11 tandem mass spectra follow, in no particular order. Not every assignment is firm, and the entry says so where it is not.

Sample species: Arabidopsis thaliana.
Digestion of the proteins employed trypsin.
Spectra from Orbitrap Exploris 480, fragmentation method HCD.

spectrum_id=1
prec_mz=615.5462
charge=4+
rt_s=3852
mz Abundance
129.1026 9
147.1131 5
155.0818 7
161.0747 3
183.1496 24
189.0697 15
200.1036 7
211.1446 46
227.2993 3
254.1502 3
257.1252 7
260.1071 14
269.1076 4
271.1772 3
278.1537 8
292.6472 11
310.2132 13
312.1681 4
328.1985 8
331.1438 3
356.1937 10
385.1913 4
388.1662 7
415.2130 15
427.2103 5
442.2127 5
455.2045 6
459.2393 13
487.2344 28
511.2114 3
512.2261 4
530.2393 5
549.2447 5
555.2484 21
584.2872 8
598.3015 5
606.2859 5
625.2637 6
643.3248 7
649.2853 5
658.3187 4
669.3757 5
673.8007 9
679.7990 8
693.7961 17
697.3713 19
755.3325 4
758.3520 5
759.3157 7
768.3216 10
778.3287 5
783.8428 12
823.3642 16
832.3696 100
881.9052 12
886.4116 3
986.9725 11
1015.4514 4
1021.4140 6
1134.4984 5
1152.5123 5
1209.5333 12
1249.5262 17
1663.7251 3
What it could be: {"MGAAGVPLVPGYHGHEQDIDHMK": "confident"}
Chemical formula: C107H163N31O32S2 | Bonds covered: 21 of 22 | Neutral mass: 2458.156 Da | Specificity: one end was not made by the enzyme | Order not fixed by the main ion series: M1-G2
Fragment ions: y14++ = 832.3696; internal-PL = 211.1446; b6+ = 487.2344; internal-PL-CO = 183.1496; y14+++ = 555.2484; b8+ = 697.3713; y14-H2O++ = 823.3642; y3+ = 415.2130; b2+ = 189.0697; b3+ = 260.1071; internal-VPL = 310.2132; a6+ = 459.2393; y10+ = 1209.5333; y15++ = 881.9052; y13++ = 783.8428; y17++ = 986.9725; y11++ = 673.8007; y1-H2O+ = 129.1026; b7+ = 584.2872; y2+ = 278.1537; b5+ = 388.1662; internal-GAA = 200.1036; internal-PG = 155.0818; y5+ = 643.3248; internal-GAAG = 257.1252; internal-PGYH = 455.2045; y1+ = 147.1131; b18+++ = 606.2859; y9+ = 1152.5123; internal-PGYHGH = 649.2853; y9-H2O+ = 1134.4984; a8+ = 669.3757; y6+ = 758.3520; y4+ = 530.2393; y12++ = 755.3325; y8+ = 1015.4514; internal-HM = 269.1076; y4-H2O+ = 512.2261; y17+++ = 658.3187; y7+ = 886.4116; b4+ = 331.1438; internal-GVP = 254.1502; a2+ = 161.0747; y14+ = 1663.7251

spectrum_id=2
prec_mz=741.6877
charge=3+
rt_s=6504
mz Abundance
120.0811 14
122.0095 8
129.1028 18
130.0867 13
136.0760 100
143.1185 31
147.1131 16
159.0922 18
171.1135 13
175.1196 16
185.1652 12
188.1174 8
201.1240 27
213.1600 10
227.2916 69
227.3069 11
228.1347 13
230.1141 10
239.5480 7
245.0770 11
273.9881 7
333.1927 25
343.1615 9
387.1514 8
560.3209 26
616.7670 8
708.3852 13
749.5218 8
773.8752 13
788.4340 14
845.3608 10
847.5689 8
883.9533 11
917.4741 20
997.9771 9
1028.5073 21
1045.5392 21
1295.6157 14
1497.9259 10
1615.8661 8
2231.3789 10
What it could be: {"GLIN[Deamidated]GVDEESYQEDINLWK": "fairly confident"}
Chemical formula: C98H147N23O36 | Bonds covered: 7 of 18 | Species: Arabidopsis thaliana | Neutral mass: 2222.041 Da | Order not fixed by the main ion series: G1-L2, I3-Y11, D14-I15, N16-L17
Fragment ions: imm Y = 136.0760; a2+ = 143.1185; y4+ = 560.3209; y2+ = 333.1927; y8-NH3+ = 1028.5073; y8+ = 1045.5392; y7+ = 917.4741; y1-H2O+ = 129.1028; imm W = 159.0922; y1+ = 147.1131; y6+ = 788.4340; y1-NH3+ = 130.0867; internal-IN = 228.1347; b2+ = 171.1135; internal-DE = 245.0770; internal-DIN = 343.1615; internal-N[Deamidated]GVD = 387.1514

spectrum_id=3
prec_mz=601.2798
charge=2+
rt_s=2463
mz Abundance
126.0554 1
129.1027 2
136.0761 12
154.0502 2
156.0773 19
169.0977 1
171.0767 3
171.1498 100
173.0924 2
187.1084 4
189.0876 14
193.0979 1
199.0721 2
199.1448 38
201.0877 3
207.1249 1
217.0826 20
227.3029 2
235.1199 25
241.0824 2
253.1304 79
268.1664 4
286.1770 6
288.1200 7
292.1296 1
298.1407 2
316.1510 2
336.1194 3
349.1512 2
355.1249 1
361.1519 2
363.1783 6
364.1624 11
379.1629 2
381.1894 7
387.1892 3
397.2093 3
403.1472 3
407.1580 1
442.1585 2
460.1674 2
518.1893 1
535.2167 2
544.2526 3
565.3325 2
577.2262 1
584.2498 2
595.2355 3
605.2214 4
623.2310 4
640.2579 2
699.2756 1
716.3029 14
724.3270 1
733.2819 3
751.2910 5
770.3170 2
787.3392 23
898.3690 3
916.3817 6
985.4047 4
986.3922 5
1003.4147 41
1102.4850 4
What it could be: {"VVSEADGYQPH": "confident"}
Chemical formula: C52H76N14O19 | Bonds covered: 9 of 10 | Species: Arabidopsis thaliana | Neutral mass: 1200.545 Da | Specificity: one end was not made by the enzyme | Order not fixed by the main ion series: D6-G7
Fragment ions: a2+ = 171.1498; y2+ = 253.1304; y9+ = 1003.4147; b2+ = 199.1448; y2-H2O+ = 235.1199; y7+ = 787.3392; internal-SE = 217.0826; y1+ = 156.0773; y6+ = 716.3029; internal-SE-CO = 189.0876; imm Y = 136.0761; y3-NH3+ = 364.1624; y3+ = 381.1894; internal-SEA = 288.1200; b3+ = 286.1770; y3-H2O+ = 363.1783; y8+ = 916.3817; y9-NH3+ = 986.3922; internal-VS = 187.1084; y10+ = 1102.4850; y9-H2O+ = 985.4047; b3-H2O+ = 268.1664; internal-SEAD = 403.1472; y8-H2O+ = 898.3690; internal-DGY = 336.1194; b4-H2O+ = 397.2093; y4+ = 544.2526; internal-EA = 201.0877; internal-VSEA = 387.1892; y5-NH3+ = 584.2498; internal-VSE-H2O = 298.1407; internal-SE-H2O = 199.0721; internal-GYQ = 349.1512; internal-EA-CO = 173.0924; y7-NH3+ = 770.3170; internal-VSE = 316.1510; internal-YQ = 292.1296; internal-VS-H2O = 169.0977; y6-NH3+ = 699.2756; internal-ADGY = 407.1580

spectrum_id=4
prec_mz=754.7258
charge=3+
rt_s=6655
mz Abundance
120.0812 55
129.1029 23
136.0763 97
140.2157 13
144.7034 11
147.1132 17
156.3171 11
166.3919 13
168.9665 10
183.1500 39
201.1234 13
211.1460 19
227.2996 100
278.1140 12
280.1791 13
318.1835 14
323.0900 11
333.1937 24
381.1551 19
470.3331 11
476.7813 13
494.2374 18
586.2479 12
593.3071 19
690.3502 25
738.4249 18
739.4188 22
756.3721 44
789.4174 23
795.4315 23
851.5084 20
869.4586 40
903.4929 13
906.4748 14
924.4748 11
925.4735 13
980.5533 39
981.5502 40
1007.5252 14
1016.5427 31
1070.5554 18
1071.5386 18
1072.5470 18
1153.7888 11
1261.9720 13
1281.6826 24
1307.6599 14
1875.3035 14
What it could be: {"NHELVYLYNVNLVDEIWK at M+1": "confident"}
Chemical formula: C106H157N25O30 | Bonds covered: 10 of 17 | Neutral mass: 2261.156 Da (M+1 peak) | Order not fixed by the main ion series: N1-E3, Y8-V10, N11-L12, D14-I16
Fragment ions: imm Y = 136.0763; b6+ = 756.3721; b7+ = 869.4586; y8+ = 1016.5427; y5+ = 690.3502; y2+ = 333.1937; y1-H2O+ = 129.1029; y6+ = 789.4174; b5+ = 593.3071; b3+ = 381.1551; b4+ = 494.2374; y1+ = 147.1132

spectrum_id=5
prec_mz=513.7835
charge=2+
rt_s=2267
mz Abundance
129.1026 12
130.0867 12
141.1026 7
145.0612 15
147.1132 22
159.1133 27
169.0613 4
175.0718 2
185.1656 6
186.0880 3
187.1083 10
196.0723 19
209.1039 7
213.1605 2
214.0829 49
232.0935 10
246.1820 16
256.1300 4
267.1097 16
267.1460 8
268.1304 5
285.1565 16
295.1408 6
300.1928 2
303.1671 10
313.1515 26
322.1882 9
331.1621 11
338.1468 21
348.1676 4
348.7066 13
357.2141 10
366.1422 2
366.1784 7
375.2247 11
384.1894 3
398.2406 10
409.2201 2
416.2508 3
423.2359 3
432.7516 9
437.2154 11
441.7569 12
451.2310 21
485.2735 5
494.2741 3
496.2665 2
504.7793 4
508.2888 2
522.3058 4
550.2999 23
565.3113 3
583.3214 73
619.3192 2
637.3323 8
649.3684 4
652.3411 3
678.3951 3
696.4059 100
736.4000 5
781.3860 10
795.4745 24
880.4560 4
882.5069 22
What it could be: {"GSSVIAHEVK": "confident"}
Chemical formula: C44H75N13O15 | Bonds covered: 8 of 9 | Neutral mass: 1025.552 Da | Specificity: one end was not made by the enzyme | Order not fixed by the main ion series: A6-H7
Fragment ions: y6+ = 696.4059; y5+ = 583.3214; b3-H2O+ = 214.0829; internal-SV-CO = 159.1133; b4-H2O+ = 313.1515; y7+ = 795.4745; y8+ = 882.5069; y1+ = 147.1132; internal-AHE = 338.1468; internal-IAHE = 451.2310; y2+ = 246.1820; internal-HE = 267.1097; b2+ = 145.0612; y6++ = 348.7066; y1-NH3+ = 130.0867; y1-H2O+ = 129.1026; y8++ = 441.7569; y3+ = 375.2247; b4+ = 331.1621; internal-AHEV = 437.2154; a4+ = 303.1671; b3+ = 232.0935; internal-SV = 187.1083; b8+ = 781.3860; y7++ = 398.2406; y3-H2O+ = 357.2141; internal-IAH = 322.1882; y8-H2O++ = 432.7516; internal-AH = 209.1039; internal-HEV = 366.1784; internal-VI-CO = 185.1656; y9++ = 485.2735; b9+ = 880.4560; precursor-H2O++ = 504.7793; internal-HEV-H2O = 348.1676; b7+ = 652.3411; y5-H2O+ = 565.3113; y6-H2O+ = 678.3951; y4-H2O+ = 494.2741; internal-SS = 175.0718; internal-SVI = 300.1928; internal-VI = 213.1605

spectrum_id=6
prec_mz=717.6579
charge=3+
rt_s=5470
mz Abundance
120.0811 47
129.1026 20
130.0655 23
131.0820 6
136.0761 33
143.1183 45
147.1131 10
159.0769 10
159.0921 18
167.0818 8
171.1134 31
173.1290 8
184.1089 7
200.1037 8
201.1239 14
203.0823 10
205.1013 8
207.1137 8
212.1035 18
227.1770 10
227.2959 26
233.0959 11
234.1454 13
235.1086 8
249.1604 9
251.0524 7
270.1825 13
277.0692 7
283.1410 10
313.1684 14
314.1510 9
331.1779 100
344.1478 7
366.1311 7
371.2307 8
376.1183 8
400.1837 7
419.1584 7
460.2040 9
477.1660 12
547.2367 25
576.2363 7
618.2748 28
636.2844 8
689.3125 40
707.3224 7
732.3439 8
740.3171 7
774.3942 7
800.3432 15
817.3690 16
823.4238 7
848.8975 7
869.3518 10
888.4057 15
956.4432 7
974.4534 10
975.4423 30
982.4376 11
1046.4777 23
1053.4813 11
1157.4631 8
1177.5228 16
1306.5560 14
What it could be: not identified
Neutral mass: 2149.952 Da

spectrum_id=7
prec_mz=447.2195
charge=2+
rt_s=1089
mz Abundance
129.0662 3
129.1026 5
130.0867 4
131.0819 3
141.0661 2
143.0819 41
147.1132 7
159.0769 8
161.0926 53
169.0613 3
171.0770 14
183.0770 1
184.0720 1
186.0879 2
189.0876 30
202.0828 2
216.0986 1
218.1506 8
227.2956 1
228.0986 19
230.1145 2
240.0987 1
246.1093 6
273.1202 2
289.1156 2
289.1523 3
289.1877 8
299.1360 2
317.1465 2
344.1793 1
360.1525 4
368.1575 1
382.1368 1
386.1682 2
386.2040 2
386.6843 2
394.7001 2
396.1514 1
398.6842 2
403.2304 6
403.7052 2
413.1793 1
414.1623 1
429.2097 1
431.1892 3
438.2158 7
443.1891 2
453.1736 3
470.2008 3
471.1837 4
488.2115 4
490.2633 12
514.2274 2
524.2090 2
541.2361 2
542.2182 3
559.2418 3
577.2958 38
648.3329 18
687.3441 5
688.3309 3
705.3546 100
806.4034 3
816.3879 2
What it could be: {"STGASSNAAK": "confident"}
Chemical formula: C34H60N12O16 | Bonds covered: 9 of 9 | Neutral mass: 892.424 Da | Specificity: one end was not made by the enzyme | Order not fixed by the main ion series: none
Fragment ions: y8+ = 705.3546; a2+ = 161.0926; internal-AA = 143.0819; y6+ = 577.2958; b2+ = 189.0876; b3-H2O+ = 228.0986; y7+ = 648.3329; b2-H2O+ = 171.0770; y5+ = 490.2633; internal-TG = 159.0769; y2+ = 218.1506; y3+ = 289.1877; y1+ = 147.1132; precursor-H2O++ = 438.2158; y4+ = 403.2304; b3+ = 246.1093; y1-H2O+ = 129.1026; y8-H2O+ = 687.3441; internal-ASSN = 360.1525; y1-NH3+ = 130.0867; y8-NH3+ = 688.3309; y6++ = 289.1523; internal-TG-CO = 131.0819; y9+ = 806.4034; internal-GA = 129.0662; b4-H2O+ = 299.1360; internal-TGA = 230.1145; internal-SNA = 273.1202; y9++ = 403.7052; b5-H2O+ = 386.1682; internal-TG-H2O = 141.0661; internal-SSN = 289.1156; b4+ = 317.1465; y4-NH3+ = 386.2040; internal-SN = 202.0828; y9-H2O++ = 394.7001; internal-NA = 186.0879; internal-GAS = 216.0986; y8-H2O++ = 344.1793; internal-SN-H2O = 184.0720

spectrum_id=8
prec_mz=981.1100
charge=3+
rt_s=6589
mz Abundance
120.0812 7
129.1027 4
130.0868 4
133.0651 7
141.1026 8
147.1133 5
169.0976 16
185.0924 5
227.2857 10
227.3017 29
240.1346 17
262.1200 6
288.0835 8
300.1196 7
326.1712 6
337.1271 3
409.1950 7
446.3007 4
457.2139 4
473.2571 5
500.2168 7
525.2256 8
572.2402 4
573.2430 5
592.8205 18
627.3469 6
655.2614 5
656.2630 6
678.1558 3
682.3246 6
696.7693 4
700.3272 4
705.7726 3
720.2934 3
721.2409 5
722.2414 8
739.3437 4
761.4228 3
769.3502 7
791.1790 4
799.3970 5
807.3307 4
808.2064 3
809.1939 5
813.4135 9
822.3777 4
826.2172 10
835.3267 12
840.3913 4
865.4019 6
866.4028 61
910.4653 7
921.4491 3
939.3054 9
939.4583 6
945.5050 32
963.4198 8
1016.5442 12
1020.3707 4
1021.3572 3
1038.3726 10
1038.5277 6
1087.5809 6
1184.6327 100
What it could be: {"N[Deamidated]GDC[Methylthio]SNGMIVSTTTESIPAAPSWETVVK": "leaning", "NGDC[Methylthio]SN[Deamidated]GMIVSTTTESIPAAPSWETVVK": "doubtful"}
The doubt is over which residue is modified.
Neutral mass: 2940.308 Da
Fragment ions under the best match: y11+ = 1184.6327; y8+ = 945.5050; y11++ = 592.8205; internal-PAA = 240.1346; internal-PA = 169.0976; y9+ = 1016.5442; b8+ = 826.2172; b10+ = 1038.3726; b9+ = 939.3054; internal-PA-CO = 141.1026; b3+ = 288.0835; internal-PSWE = 500.2168; y10+ = 1087.5809; y1+ = 147.1133; internal-PS = 185.0924; b8-NH3+ = 809.1939; y8++ = 473.2571; internal-PSWETV = 700.3272; y1-NH3+ = 130.0868; y1-H2O+ = 129.1027; b10-H2O+ = 1020.3707; y4+ = 446.3007; b8-H2O+ = 808.2064; y6+ = 761.4228; b7-NH3+ = 678.1558

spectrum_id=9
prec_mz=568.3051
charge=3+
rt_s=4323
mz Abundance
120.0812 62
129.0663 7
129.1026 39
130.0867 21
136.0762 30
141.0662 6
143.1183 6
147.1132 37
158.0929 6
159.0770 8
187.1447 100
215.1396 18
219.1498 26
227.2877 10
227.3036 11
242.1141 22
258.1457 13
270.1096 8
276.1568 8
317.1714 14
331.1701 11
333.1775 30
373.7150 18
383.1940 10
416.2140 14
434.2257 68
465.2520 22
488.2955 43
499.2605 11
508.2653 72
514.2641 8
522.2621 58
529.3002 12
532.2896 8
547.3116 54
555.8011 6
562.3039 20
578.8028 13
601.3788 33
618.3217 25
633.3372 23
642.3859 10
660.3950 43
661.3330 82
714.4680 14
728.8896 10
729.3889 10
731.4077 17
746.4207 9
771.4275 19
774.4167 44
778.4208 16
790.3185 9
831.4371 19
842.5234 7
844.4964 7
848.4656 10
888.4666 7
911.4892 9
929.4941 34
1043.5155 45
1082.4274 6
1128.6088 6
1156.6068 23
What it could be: {"FVREELGTE[Dehydrated]LLTGEK": "tentative", "FVREELGT[Dehydrated]ELLTGEK": "tentative"}
The doubt is over which residue is modified.
Neutral mass: 1701.893 Da
Fragment ions under the best match: internal-LT-CO = 187.1447; b5+ = 661.3330; y4+ = 434.2257; imm F = 120.0812; b9++ = 522.2621; y5+ = 547.3116; b9+ = 1043.5155; b6+ = 774.4167; y6+ = 660.3950; y1-H2O+ = 129.1026; y1+ = 147.1132; y9+ = 929.4941; y3+ = 333.1775; a2+ = 219.1498; b10+ = 1156.6068; a5+ = 633.3372; y9++ = 465.2520; y1-NH3+ = 130.0867; precursor-H2O+++ = 562.3039; b7+ = 831.4371; y7+ = 771.4275; internal-LT = 215.1396; y14++ = 778.4208; y4-H2O+ = 416.2140; y2-H2O+ = 258.1457; b10++ = 578.8028; y5-H2O+ = 529.3002; b5++ = 331.1701; y13++ isotope = 729.3889; y6-H2O+ = 642.3859; y13++ = 728.8896; internal-LGTE[Dehydrated] = 383.1940; a6+ = 746.4207; y9-H2O+ = 911.4892; internal-GTE[Dehydrated] = 270.1096; internal-VREE = 514.2641; y2+ = 276.1568; b4+ = 532.2896; internal-GT = 159.0770; a10+ = 1128.6088; internal-GT-H2O = 141.0662

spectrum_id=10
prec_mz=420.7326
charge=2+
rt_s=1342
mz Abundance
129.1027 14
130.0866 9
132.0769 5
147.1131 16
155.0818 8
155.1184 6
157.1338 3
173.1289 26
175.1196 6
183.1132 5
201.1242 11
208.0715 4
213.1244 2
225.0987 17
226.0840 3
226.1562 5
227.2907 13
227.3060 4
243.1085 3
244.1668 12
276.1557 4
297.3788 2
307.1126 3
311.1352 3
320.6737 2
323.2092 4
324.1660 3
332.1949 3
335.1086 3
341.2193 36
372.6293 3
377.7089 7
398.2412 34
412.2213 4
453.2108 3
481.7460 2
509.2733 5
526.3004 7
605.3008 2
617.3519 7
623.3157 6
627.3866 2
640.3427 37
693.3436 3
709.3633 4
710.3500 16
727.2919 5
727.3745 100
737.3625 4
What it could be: {"LSNQGPPK": "confident"}
Chemical formula: C36H61N11O12 | Bonds covered: 7 of 7 | Neutral mass: 839.451 Da | Specificity: one end was not made by the enzyme | Order not fixed by the main ion series: none
Fragment ions: y7+ = 727.3745; y6+ = 640.3427; y3+ = 341.2193; y4+ = 398.2412; a2+ = 173.1289; y7-NH3+ = 710.3500; y1+ = 147.1131; y1-H2O+ = 129.1027; y2+ = 244.1668; b2+ = 201.1242; y1-NH3+ = 130.0866; internal-GP = 155.0818; y5+ = 526.3004; y6-NH3+ = 623.3157; y5-NH3+ = 509.2733; b2-H2O+ = 183.1132; y2-H2O+ = 226.1562; y7-H2O+ = 709.3633; y3-H2O+ = 323.2092; precursor-NH3++ = 412.2213; internal-NQ = 243.1085; y6++ = 320.6737

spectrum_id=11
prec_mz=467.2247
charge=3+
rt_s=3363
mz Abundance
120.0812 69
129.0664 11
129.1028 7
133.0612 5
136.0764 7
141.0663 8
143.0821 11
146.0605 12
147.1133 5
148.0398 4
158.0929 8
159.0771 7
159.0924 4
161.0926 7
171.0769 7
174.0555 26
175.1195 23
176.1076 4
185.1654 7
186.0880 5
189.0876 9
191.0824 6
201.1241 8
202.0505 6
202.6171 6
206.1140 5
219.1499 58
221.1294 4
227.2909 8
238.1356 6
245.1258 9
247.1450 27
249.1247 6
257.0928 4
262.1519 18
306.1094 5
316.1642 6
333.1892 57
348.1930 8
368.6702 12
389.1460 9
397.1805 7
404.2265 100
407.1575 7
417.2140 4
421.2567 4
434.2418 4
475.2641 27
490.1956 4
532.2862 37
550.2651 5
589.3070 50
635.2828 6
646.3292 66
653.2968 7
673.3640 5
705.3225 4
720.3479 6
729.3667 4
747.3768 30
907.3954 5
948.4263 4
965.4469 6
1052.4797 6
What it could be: {"VFTSW[Dioxidation]TGGGAAASR": "fairly confident"}
Chemical formula: C60H90N18O21 | Bonds covered: 12 of 13 | Species: Achromobacter lyticus | Neutral mass: 1398.652 Da | Order not fixed by the main ion series: V1-F2
Fragment ions: y4+ = 404.2265; imm F = 120.0812; y8+ = 646.3292; a2+ = 219.1499; y3+ = 333.1892; y7+ = 589.3070; y6+ = 532.2862; y9+ = 747.3768; y5+ = 475.2641; b2+ = 247.1450; y1+ = 175.1195; y2+ = 262.1519; internal-GA = 129.0664; internal-AA = 143.0821; y2-NH3+ = 245.1258; internal-TSW[Dioxidation]-H2O = 389.1460; internal-TS = 189.0876; b3+ = 348.1930; y1-NH3+ = 158.0929; internal-TG-H2O = 141.0663; internal-TS-H2O = 171.0769; internal-TG = 159.0771; b5+ = 653.2968; internal-TSW[Dioxidation] = 407.1575; internal-TS-CO = 161.0926; internal-FT = 249.1247; y11+ = 1052.4797; y5++ = 238.1356; y10+ = 965.4469; y3-NH3+ = 316.1642; y4++ = 202.6171; b5-H2O+ = 635.2828; b9-H2O+ = 907.3954; internal-GGA = 186.0880; internal-SW[Dioxidation] = 306.1094; imm W = 159.0924; b4-H2O+ = 417.2140; internal-FT-CO = 221.1294; y9-H2O+ = 729.3667; y10-NH3+ = 948.4263